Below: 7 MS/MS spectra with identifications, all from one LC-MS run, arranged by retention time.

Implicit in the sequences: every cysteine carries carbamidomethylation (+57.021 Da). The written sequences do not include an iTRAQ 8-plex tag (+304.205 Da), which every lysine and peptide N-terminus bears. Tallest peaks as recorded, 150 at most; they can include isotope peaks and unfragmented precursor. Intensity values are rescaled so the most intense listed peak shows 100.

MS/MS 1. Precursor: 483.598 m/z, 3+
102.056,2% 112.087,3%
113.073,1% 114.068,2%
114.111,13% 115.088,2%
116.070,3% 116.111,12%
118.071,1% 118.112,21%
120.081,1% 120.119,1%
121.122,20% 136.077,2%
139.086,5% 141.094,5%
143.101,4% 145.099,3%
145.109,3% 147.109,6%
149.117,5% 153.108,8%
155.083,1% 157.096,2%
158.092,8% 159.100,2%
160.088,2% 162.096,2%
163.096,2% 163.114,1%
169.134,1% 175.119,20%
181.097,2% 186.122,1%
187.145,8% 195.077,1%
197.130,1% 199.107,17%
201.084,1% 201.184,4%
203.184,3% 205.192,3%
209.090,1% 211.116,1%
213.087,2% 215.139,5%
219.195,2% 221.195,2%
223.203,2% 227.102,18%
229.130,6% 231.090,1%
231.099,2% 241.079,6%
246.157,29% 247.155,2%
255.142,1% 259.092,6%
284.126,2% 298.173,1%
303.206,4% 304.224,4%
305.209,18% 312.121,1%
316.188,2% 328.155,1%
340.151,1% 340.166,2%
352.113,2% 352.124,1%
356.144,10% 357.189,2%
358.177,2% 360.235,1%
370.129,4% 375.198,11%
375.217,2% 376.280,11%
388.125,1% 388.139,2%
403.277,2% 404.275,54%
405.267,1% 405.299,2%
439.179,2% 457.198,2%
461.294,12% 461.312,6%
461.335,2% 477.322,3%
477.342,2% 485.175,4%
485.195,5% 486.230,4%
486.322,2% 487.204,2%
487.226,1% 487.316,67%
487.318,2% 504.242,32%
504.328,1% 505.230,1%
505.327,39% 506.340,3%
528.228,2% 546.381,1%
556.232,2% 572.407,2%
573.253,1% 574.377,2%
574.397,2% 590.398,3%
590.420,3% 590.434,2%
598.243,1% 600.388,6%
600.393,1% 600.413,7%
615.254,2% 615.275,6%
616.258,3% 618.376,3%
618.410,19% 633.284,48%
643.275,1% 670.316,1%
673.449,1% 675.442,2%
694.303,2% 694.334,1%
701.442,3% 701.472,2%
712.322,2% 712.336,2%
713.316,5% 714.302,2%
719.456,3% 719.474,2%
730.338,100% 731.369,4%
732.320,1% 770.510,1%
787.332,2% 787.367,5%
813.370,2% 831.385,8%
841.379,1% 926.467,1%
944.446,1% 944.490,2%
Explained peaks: [(730.34, "y6"), (633.28, "y5"), (505.33, "b2"), (504.24, "y4"), (246.16, "y2"), (118.11, "tag reporter"), (175.12, "y1"), (121.12, "tag reporter"), (618.41, "b3"), (227.10, "internal PE"), (199.11, "internal TP"), (114.11, "tag reporter"), (116.11, "tag reporter"), (375.20, "y3"), (356.14, "internal PEE"), (187.15, "internal TL-CO"), (831.39, "y7"), (158.09, "y1-NH3"), (229.13, "y2-NH3"), (615.28, "y5-H2O"), (259.09, "internal EE"), (215.14, "internal TL"), (713.32, "y6-NH3"), (486.23, "y4-H2O"), (590.42, "a3"), (112.09, "R-NH3 immonium"), (701.44, "b4-H2O"), (616.26, "y5-NH3"), (719.46, "b4"), (102.06, "E immonium"), (487.32, "b2-H2O"), (231.10, "internal EE-CO"), (181.10, "internal TP-H2O"), (813.37, "y7-H2O"), (316.19, "internal TLT"), (357.19, "y3-H2O"), (358.18, "y3-NH3"), (712.32, "y6-H2O"), (926.47, "y8-H2O"), (120.12, "tag reporter"), (197.13, "internal TL-H2O")]
Best candidate: VTLTPEEEAR
Confidence in the match: 0.99
Molecular formula: C55[13C]7H105N16[15N]O22; Cleavages seen: 8 of 9; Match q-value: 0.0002; Order not shown by the fragments: V1-T2

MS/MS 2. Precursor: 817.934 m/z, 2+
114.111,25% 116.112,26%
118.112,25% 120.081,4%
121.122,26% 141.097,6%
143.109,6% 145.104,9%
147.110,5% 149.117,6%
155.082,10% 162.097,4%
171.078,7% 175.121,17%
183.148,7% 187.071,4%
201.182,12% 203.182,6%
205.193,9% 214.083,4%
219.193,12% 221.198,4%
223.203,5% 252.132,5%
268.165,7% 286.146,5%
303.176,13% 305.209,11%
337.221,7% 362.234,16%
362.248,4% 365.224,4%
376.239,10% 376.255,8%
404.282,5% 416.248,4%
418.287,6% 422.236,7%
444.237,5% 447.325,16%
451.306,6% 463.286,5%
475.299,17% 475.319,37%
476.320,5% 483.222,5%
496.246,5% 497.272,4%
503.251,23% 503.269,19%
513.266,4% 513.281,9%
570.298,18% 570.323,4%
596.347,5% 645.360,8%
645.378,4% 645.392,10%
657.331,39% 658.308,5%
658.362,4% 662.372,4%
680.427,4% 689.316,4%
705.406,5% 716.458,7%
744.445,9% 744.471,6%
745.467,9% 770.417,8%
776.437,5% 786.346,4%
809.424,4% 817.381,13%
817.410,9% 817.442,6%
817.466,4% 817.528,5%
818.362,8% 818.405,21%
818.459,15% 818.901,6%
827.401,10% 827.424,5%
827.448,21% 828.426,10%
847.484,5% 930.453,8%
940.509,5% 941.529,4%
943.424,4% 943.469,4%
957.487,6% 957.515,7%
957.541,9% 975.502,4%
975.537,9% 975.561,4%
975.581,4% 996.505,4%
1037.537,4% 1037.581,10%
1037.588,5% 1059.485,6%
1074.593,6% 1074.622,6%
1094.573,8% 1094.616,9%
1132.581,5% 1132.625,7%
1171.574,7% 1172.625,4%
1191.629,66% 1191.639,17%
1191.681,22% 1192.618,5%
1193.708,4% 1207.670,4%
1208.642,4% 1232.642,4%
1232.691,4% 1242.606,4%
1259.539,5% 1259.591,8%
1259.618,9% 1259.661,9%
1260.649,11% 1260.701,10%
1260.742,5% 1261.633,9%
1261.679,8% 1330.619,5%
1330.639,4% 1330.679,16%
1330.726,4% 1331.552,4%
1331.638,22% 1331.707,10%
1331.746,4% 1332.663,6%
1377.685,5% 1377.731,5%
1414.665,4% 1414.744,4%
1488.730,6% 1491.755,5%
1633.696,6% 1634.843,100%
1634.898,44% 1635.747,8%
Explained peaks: [(121.12, "tag reporter"), (116.11, "tag reporter"), (114.11, "tag reporter"), (118.11, "tag reporter"), (503.25, "y4"), (175.12, "y1"), (303.18, "y2"), (305.21, "tag ion"), (1259.62, "y12"), (930.45, "y9"), (376.26, "b1"), (1132.63, "b9"), (1059.49, "y10"), (776.44, "b5"), (463.29, "b2"), (847.48, "b6"), (705.41, "b4"), (286.15, "y2-NH3"), (689.32, "y6"), (1242.61, "y12-NH3"), (809.42, "precursor-NH3^2+")]
Best candidate: ASLEAAVADAEQR
Confidence in the match: 0.90
Molecular formula: C61[13C]7H115N20[15N]O25; Cleavages seen: 10 of 12; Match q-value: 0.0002; Order not shown by the fragments: A8-D9, A10-E11

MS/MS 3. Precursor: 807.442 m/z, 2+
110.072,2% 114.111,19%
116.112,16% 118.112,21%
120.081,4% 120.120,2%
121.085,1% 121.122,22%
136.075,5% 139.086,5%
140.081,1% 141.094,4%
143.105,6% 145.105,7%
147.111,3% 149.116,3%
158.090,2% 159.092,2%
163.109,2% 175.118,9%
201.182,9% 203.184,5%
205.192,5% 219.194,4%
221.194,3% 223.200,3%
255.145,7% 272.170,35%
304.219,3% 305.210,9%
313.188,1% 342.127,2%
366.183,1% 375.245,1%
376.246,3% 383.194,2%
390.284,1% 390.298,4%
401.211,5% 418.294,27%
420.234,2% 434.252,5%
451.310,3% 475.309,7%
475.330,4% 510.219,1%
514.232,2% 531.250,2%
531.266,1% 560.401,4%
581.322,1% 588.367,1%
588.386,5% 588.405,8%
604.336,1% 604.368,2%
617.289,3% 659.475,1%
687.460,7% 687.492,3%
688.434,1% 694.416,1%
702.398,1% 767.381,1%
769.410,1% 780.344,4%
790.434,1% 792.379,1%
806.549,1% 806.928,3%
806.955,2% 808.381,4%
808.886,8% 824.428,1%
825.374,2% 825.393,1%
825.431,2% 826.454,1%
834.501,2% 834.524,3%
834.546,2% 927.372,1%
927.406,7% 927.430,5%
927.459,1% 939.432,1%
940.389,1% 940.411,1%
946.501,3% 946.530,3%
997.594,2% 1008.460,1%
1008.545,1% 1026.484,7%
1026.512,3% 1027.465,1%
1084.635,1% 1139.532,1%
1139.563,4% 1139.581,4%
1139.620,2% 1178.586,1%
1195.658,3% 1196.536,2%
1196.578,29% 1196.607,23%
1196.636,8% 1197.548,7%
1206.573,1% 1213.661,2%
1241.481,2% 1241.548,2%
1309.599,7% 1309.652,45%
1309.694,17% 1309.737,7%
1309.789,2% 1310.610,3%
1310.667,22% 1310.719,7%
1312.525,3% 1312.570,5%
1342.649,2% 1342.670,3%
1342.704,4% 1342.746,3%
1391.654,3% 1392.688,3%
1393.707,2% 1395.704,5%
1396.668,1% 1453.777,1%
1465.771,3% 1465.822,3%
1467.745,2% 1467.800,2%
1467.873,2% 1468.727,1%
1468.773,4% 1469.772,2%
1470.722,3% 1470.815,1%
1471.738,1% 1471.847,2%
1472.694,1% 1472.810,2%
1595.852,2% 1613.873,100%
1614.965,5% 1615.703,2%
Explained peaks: [(1613.87, "precursor"), (272.17, "y2"), (418.29, "b1"), (1196.61, "y10"), (121.12, "tag reporter"), (118.11, "tag reporter"), (114.11, "tag reporter"), (116.11, "tag reporter"), (175.12, "y1"), (305.21, "tag ion"), (588.41, "b3"), (687.46, "b4"), (475.31, "b2"), (255.15, "y2-NH3"), (1026.48, "y8"), (401.21, "y3"), (927.43, "y7"), (136.08, "Y immonium"), (560.40, "a3"), (1342.70, "b9"), (390.30, "a1"), (1139.58, "y9"), (780.34, "y6"), (617.29, "y5"), (1195.66, "b8-H2O"), (158.09, "y1-NH3"), (997.59, "b6"), (120.12, "tag reporter"), (834.55, "b5"), (1213.66, "b8"), (1178.59, "y10-H2O"), (659.48, "a4"), (1084.64, "b7"), (1008.46, "y8-H2O")]
Best candidate: IGLVFYSEEPR
Confidence in the match: 0.99
Molecular formula: C68[13C]7H116N17[15N]O21; Cleavages seen: 10 of 10; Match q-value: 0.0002; Order not shown by the fragments: none

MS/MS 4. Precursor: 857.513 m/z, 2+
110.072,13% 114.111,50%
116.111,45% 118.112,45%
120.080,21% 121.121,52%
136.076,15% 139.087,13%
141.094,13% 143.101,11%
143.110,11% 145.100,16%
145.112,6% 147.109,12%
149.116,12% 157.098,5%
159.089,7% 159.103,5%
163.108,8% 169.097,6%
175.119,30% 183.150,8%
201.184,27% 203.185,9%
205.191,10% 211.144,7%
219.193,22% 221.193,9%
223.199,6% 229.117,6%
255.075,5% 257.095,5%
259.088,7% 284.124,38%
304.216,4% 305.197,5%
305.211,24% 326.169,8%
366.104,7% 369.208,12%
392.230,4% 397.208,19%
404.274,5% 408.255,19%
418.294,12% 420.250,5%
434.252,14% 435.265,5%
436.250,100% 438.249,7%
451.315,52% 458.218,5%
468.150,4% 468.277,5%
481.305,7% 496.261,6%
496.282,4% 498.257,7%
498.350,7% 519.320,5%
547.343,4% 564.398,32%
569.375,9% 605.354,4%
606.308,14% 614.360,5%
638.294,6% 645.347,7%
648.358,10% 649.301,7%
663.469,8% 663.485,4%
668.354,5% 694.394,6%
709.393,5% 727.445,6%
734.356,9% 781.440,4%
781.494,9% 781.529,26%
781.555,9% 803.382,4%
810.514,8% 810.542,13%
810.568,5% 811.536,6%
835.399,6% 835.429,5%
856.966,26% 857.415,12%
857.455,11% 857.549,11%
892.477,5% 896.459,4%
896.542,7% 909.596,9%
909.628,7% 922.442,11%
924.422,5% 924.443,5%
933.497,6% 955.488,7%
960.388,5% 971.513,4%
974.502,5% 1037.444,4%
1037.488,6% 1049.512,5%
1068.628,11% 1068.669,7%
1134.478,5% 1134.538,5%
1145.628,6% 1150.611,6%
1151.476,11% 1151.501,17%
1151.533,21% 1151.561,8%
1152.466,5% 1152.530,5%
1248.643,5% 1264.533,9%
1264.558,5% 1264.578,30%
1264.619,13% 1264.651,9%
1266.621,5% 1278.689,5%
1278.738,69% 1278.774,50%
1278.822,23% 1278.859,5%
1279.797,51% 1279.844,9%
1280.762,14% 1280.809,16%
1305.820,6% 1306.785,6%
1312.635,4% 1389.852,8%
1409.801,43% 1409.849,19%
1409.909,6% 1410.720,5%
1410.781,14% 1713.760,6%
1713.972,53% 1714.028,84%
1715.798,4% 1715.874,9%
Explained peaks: [(436.25, "b1"), (1714.03, "precursor"), (121.12, "tag reporter"), (1278.77, "y12"), (114.11, "tag reporter"), (116.11, "tag reporter"), (118.11, "tag reporter"), (175.12, "y1"), (781.53, "y7"), (305.21, "tag ion"), (408.26, "a1"), (1068.63, "y10"), (569.38, "y5"), (896.54, "y8"), (481.31, "y4-NH3"), (933.50, "b6")]
Best candidate: MPITADLVAPILR
Confidence in the match: 0.99
Molecular formula: C71[13C]7H136N19[15N]O20S; Cleavages seen: 6 of 12; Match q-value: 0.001; Order not shown by the fragments: P2-I3, T4-A5, L7-V8, A9-L12

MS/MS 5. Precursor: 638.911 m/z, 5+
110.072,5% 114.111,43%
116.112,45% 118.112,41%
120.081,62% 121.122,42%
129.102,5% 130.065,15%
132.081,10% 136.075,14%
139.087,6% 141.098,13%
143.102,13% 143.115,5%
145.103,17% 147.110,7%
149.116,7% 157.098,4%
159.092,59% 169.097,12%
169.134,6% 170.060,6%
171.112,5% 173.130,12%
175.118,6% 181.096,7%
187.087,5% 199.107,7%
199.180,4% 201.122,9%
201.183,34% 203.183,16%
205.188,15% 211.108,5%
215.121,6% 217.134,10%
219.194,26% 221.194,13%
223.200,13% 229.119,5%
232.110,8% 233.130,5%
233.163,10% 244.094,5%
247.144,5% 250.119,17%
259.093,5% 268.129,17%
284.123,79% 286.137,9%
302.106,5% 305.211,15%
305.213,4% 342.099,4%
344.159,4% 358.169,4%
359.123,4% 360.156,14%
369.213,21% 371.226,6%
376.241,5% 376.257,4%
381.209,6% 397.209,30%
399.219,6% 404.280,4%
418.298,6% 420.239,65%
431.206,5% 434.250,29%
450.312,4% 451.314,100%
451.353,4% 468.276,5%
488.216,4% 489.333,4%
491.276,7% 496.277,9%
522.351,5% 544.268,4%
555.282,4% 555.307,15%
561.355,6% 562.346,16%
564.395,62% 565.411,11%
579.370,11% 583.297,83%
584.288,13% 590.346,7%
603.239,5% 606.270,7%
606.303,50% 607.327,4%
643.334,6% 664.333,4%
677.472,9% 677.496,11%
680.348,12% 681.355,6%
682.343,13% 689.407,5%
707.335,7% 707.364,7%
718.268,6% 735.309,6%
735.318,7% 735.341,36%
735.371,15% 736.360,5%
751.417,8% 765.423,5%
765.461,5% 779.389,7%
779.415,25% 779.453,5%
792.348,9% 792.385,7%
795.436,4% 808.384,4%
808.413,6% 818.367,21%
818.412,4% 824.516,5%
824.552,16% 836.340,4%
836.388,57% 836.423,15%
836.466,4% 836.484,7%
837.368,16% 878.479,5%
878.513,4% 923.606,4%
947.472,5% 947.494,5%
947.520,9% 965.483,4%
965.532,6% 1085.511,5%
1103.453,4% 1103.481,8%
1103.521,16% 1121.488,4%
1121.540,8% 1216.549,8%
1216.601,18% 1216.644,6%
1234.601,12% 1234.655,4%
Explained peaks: [(451.31, "y1"), (583.30, "b2"), (420.24, "b1"), (159.09, "W immonium"), (116.11, "tag reporter"), (114.11, "tag reporter"), (121.12, "tag reporter"), (118.11, "tag reporter"), (779.42, "b4"), (562.35, "y2-NH3"), (555.31, "a2"), (305.21, "tag ion"), (136.08, "Y immonium"), (680.35, "b3"), (579.37, "y2"), (947.52, "y5-H2O"), (751.42, "a4"), (836.48, "y4"), (681.36, "b3 13C"), (878.48, "b5"), (603.24, "internal PFDQD")]
Best candidate: DYPVVSIEDPFDQDDWEAWQK
Confidence in the match: 0.99
Molecular formula: C132[13C]14H208N32[15N]2O46; Cleavages seen: 8 of 20; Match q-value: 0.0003; Order not shown by the fragments: S6-E17, A18-W19

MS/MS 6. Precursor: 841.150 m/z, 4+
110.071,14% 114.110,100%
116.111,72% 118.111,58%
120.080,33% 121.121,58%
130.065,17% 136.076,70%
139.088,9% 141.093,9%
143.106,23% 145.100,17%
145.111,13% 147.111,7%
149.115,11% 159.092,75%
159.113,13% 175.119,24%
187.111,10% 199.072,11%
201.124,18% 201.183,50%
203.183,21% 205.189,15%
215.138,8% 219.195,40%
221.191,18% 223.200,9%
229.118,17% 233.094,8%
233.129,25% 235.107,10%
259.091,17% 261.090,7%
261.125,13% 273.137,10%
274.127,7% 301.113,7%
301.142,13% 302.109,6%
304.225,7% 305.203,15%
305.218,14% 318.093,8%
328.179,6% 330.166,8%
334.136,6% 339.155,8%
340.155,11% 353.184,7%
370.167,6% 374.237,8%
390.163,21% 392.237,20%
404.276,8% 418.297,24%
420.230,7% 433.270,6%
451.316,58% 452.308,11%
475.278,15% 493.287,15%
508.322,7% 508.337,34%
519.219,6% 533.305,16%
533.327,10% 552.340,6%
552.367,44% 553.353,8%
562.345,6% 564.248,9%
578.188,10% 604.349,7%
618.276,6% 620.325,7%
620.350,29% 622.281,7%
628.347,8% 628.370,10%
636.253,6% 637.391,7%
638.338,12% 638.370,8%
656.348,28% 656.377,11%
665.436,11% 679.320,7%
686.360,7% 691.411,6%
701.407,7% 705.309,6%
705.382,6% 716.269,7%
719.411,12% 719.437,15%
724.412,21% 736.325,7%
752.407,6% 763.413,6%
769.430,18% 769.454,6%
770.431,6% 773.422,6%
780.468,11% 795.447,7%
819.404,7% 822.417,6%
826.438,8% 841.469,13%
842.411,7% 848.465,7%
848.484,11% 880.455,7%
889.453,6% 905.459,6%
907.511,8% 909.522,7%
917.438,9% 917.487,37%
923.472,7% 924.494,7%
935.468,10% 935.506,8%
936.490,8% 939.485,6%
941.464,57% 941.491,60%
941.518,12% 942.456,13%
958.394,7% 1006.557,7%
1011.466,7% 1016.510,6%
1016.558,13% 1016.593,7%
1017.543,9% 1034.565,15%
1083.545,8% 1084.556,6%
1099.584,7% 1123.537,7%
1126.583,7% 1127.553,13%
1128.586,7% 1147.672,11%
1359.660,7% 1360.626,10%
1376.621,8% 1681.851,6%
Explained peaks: [(114.11, "tag reporter"), (159.09, "W immonium"), (116.11, "tag reporter"), (136.08, "Y immonium"), (118.11, "tag reporter"), (451.32, "y1"), (121.12, "tag reporter"), (656.35, "b3"), (392.24, "b1"), (769.43, "b4"), (493.29, "b2"), (475.28, "b2-H2O"), (1127.55, "b7"), (638.34, "b3-H2O"), (780.47, "y4"), (665.44, "y3"), (923.47, "b6-H2O"), (770.43, "b4 13C")]
Best candidate: STYLGDWYSVNWMEDSDVEDLTK
Confidence in the match: 0.90
Molecular formula: C136[13C]14H221N33[15N]2O50S; Cleavages seen: 8 of 22; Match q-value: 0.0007; Order not shown by the fragments: G5-W7, Y8-E19, L21-T22

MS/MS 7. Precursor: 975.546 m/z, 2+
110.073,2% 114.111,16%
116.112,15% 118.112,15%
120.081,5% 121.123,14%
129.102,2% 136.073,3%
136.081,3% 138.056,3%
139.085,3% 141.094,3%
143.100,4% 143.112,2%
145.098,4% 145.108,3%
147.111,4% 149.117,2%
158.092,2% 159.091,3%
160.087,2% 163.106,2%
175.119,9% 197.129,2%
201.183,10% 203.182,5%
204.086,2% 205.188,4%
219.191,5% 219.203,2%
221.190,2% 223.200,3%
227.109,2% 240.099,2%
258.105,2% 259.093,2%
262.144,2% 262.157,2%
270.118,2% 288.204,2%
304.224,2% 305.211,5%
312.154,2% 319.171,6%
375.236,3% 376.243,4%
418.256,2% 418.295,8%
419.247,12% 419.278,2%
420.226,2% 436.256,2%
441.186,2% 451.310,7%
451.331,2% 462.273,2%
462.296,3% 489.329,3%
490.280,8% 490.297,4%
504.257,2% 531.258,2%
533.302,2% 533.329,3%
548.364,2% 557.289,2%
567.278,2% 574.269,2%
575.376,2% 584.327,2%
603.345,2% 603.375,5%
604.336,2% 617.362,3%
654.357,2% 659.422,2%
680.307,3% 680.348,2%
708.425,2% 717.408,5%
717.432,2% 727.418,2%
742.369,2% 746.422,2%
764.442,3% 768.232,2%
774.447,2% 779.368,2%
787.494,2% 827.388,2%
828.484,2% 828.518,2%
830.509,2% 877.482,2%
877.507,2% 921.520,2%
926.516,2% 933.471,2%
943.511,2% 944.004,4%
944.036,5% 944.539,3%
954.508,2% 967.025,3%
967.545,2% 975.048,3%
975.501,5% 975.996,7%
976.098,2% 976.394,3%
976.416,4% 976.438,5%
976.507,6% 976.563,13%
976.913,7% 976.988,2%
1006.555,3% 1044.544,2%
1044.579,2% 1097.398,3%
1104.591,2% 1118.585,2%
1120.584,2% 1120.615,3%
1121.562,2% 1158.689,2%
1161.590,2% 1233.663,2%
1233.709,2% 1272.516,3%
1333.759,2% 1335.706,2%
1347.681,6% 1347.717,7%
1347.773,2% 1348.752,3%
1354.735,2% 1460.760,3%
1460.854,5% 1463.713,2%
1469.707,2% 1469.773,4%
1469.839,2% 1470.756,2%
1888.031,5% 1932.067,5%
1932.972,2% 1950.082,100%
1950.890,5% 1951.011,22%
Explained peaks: [(114.11, "tag reporter"), (118.11, "tag reporter"), (116.11, "tag reporter"), (175.12, "y1"), (1347.72, "y11"), (603.38, "b3"), (305.21, "tag ion"), (717.41, "b4"), (490.30, "b2"), (1120.62, "y9"), (1006.56, "y8"), (967.03, "precursor-NH3^2+"), (617.36, "y5"), (375.24, "y3"), (462.30, "a2"), (764.44, "y6"), (877.51, "y7"), (1333.76, "b9"), (575.38, "a3"), (1233.66, "y10"), (158.09, "y1-NH3"), (830.51, "b5"), (746.42, "y6-H2O")]
Best candidate: NAININELFIEISR
Confidence in the match: 0.90
Molecular formula: C80[13C]7H144N23[15N]O26; Cleavages seen: 10 of 13; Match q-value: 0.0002; Order not shown by the fragments: N1-A2, I10-E11, I12-S13

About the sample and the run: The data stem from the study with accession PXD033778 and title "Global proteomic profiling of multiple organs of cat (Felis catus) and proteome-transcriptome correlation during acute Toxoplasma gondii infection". Sample origin: Felis catus. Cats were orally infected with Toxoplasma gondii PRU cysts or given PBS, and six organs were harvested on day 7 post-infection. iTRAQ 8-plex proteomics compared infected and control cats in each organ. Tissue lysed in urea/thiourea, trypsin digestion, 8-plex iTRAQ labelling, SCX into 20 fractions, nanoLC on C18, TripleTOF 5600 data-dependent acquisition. Sample conditions: time: 7 days post-infection. Digestion protease: trypsin. Instrument = TripleTOF 5600.